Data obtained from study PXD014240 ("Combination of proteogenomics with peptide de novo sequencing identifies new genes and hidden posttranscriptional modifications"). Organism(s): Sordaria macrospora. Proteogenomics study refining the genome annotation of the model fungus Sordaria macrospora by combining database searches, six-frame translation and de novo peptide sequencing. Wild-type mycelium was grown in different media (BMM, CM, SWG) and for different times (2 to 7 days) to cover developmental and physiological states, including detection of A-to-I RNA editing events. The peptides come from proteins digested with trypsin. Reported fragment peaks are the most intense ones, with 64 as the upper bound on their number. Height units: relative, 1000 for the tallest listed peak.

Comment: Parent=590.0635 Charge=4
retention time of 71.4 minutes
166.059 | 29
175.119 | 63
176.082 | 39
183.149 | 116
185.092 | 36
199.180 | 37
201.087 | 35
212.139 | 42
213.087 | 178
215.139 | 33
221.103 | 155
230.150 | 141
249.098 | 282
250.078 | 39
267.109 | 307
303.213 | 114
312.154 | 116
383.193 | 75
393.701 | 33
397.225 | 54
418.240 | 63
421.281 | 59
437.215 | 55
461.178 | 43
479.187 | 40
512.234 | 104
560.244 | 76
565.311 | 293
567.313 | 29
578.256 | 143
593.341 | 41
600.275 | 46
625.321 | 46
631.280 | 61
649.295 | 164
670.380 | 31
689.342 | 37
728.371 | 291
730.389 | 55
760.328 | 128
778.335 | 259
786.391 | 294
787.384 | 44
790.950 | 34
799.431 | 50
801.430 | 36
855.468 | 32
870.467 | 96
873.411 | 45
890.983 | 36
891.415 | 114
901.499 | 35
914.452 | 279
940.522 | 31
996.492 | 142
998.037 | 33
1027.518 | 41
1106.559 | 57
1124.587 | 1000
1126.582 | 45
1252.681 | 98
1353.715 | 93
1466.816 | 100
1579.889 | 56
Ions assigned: 185.092 (int PD-CO); 201.087 (int AE); 212.139 (int TK-H2O); 213.087 (int PD); 215.139 (int LT); 230.150 (int TK); 249.098 (b2-H2O); 267.109 (b2); 303.213 (y2); 312.154 (int PDV); 383.193 (int PDVA); 397.225 (int PIW); 418.240 (y3); 461.178 (b4-H2O); 479.187 (b4); 512.234 (int PDVAE); 560.244 (b5-H2O); 565.311 (y4); 578.256 (b5); 625.321 (int PDVAEL); 631.280 (b6-H2O); 649.295 (b6); 728.371 (y5); 760.328 (b7-H2O); 778.335 (b7); 873.411 (b8-H2O); 891.415 (b8); 914.452 (y6); 1124.587 (y8); 1252.681 (y9); 1353.715 (y10); 1466.816 (y11); 1579.889 (y12)
Best hit: EHPDVAELLTKPIWYFDRK
Certainty: firm
Chemical formula: C111H165N27O30 | Monoisotopic mass: 2356.2216 Da | Mass error: +1.4 ppm | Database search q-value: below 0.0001 | Protein match: TauD/TfdA-like domain-containing protein (SMACR_02737, A0A8S9A6P8) | Protein positions: 237-255 | Organism: Sordaria macrospora | Order not shown by the fragments: E1-H2, P3-D4, P12-I13, R18-K19